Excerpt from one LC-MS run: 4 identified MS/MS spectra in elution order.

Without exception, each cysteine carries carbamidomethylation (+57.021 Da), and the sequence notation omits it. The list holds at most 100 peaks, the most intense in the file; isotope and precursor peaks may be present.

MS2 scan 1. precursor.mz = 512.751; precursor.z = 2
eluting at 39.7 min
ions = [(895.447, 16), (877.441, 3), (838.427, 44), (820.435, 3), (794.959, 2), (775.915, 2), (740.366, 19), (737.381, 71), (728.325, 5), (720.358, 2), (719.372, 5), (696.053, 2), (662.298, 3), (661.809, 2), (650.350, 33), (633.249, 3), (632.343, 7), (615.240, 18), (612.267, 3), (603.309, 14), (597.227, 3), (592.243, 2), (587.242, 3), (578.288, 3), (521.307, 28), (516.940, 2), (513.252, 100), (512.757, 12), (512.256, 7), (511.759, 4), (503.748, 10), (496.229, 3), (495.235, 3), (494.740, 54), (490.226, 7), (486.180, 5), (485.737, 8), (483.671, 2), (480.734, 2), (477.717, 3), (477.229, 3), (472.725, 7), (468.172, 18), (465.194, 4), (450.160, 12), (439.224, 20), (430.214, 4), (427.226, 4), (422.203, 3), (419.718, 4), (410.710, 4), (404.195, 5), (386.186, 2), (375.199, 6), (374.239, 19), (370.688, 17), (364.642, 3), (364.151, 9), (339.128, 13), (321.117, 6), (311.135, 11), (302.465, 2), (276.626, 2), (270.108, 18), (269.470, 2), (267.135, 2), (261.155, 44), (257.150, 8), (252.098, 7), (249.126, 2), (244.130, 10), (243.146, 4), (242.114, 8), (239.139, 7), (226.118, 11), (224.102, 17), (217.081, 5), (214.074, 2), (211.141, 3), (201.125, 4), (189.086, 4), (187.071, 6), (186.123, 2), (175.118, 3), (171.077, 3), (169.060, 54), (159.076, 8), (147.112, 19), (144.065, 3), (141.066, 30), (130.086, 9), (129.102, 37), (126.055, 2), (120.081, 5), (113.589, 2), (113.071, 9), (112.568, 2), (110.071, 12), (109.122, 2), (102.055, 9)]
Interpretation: [Acetyl]-SGTSEFLNK
Confidence: very high
Other candidates: none
Observed mass: 1023.487 Da
Residues the ladder does not order: none
Fragment annotation: a1 at 102.055, imm(F) at 120.081, y1-H2O at 129.102, y1-NH3 at 130.086, y1 at 147.112, a2 at 159.076, b2-H2O at 169.060, TS-H2O internal at 171.077, b2 at 187.071, TS internal at 189.086, SE internal at 217.081, y2-H2O at 243.146, y2-NH3 at 244.130, y2 at 261.155, b3-H2O at 270.108, SEF internal at 364.151, y3 at 374.239, FLN internal at 375.199, y7-H2O^2+ at 410.710, y7^2+ at 419.718, y8-H2O^2+ at 439.224, TSEF internal at 465.194, b5-H2O at 486.180, precursor-H2O^2+ at 503.748, y4 at 521.307, y5-H2O at 632.343, b6-H2O at 633.249, y5 at 650.350, y6-H2O at 719.372, y6-NH3 at 720.358, y6 at 737.381, y7 at 838.427, y8-H2O at 877.441, y8 at 895.447

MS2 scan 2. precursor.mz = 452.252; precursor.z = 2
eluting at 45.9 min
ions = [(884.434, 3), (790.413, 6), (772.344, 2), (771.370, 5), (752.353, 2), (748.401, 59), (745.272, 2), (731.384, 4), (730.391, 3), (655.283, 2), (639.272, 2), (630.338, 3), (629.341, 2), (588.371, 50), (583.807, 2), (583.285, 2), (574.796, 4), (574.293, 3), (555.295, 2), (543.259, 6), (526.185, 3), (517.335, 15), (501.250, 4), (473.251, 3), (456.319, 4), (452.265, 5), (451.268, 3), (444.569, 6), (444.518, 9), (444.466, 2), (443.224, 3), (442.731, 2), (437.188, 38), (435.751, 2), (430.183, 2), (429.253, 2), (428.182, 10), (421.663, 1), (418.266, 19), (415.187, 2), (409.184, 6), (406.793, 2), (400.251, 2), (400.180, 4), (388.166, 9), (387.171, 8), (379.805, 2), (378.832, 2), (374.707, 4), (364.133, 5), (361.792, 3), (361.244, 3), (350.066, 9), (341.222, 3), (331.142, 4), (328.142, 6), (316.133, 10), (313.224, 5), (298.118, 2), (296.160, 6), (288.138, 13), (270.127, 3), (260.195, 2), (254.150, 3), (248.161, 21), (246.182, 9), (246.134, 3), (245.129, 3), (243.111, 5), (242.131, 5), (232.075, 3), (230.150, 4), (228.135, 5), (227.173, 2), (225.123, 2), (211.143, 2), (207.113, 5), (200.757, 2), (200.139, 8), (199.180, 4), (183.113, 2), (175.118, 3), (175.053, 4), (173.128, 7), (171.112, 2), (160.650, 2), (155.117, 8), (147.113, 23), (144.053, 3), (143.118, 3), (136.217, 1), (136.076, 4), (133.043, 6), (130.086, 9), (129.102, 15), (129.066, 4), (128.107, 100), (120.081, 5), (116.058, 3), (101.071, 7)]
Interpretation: [Acetyl]-ICAVGITK
Confidence: very high
Other candidates: none
Observed mass: 902.489 Da
Residues the ladder does not order: none
Fragment annotation: a1 at 128.107, y1-H2O at 129.102, y1-NH3 at 130.086, imm(C(cam)) at 133.043, AV-CO internal at 143.118, y1 at 147.113, AV internal at 171.112, AVG internal at 228.135, y2-H2O at 230.150, CA internal at 232.075, y2 at 248.161, a2 at 288.138, b2-H2O at 298.118, b2 at 316.133, CAV internal at 331.142, y3 at 361.244, y7^2+ at 374.707, b3 at 387.171, CAVG internal at 388.166, y4 at 418.266, y5 at 517.335, b5 at 543.259, y6 at 588.371, y7-H2O at 730.391, y7 at 748.401

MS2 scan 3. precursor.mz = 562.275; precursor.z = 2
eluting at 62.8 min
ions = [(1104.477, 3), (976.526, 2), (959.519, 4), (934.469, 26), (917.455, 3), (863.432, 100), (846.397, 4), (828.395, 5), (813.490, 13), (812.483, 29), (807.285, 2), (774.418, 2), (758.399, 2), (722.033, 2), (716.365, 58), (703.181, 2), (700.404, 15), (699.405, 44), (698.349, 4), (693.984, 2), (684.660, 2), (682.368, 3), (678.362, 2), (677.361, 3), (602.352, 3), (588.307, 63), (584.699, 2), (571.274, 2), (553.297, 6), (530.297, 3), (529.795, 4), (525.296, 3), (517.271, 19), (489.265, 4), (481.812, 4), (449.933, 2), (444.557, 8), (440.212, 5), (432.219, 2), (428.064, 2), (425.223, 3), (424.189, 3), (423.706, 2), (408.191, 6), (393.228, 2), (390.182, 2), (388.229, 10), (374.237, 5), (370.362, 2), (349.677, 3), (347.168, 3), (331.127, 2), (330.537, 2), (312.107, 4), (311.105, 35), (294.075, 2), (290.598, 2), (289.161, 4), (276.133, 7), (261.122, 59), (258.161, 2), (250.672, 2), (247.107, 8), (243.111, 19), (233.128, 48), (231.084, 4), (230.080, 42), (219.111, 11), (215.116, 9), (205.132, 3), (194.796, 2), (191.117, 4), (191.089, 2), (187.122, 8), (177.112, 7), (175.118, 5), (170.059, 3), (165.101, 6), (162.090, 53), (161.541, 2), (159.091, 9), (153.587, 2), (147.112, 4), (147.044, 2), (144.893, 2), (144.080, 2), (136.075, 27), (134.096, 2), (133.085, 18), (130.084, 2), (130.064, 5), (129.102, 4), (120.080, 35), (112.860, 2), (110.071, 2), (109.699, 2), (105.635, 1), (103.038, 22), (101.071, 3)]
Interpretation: [Acetyl]-FAFQAEVNR
Confidence: very high
Other candidates: none
Observed mass: 1122.535 Da
Residues the ladder does not order: none
Fragment annotation: imm(Q) at 101.071, imm(F) at 120.080, a1 at 162.090, y1 at 175.118, AF-CO internal at 191.117, AF internal at 219.111, a2 at 233.128, b2-H2O at 243.111, b2 at 261.122, FQ internal at 276.133, y2 at 289.161, AFQ internal at 347.168, y6-H2O^2+ at 349.677, y3 at 388.229, b3-H2O at 390.182, b3 at 408.191, y7-NH3^2+ at 423.706, y7^2+ at 432.219, y4 at 517.271, y5 at 588.307, y6-H2O at 698.349, y6 at 716.365, y7 at 863.432, y8 at 934.469

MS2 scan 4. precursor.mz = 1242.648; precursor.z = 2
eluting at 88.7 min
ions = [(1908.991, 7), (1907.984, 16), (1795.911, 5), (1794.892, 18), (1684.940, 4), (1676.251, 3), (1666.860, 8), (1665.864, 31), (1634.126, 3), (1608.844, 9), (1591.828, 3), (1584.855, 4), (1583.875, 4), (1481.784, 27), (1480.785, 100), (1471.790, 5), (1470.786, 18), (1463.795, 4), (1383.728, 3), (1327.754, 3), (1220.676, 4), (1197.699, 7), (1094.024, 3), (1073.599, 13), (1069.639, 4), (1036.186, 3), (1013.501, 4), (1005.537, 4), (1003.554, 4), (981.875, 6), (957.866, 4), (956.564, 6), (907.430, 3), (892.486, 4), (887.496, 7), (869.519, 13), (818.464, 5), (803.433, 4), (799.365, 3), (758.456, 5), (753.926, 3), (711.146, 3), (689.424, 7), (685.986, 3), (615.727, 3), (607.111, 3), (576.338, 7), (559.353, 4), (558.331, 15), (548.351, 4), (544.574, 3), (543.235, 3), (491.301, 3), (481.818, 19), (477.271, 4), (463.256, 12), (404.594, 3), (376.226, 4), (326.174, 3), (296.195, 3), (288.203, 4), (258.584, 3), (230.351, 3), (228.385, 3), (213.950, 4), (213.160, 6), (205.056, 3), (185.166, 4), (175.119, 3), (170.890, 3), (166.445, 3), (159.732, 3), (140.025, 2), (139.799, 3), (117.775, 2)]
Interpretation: LVYSILEGQPYFSVEAQTGIIR picked at isotope +1
Confidence: high
Other candidates: none
Observed mass: 2483.281 Da (M+1 peak)
Residues the ladder does not order: L1-V2, S13-V14, A16-Q17, T18-I20
Fragment annotation: y1 at 175.119, a2 at 185.166, b2 at 213.160, y2 at 288.203, b3 at 376.226, b4 at 463.256, YSIL internal at 477.271, b5-H2O at 558.331, y5 at 559.353, b5 at 576.338, b6 at 689.424, y7 at 758.456, b7 at 818.464, y8 at 887.496, b9 at 1003.554, y10 at 1073.599, y11 at 1220.676, y12 at 1383.728, y13 at 1480.785, y13 M+1 at 1481.784, y14-NH3 at 1591.828, y14 at 1608.844, y15 at 1665.864, y15 M+1 at 1666.860, y16 at 1794.892, y16 M+1 at 1795.911, y17 at 1907.984, y17 M+1 at 1908.991

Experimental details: The sample was sourced from Homo sapiens. Protease used: trypsin. Fragmentation technique: HCD.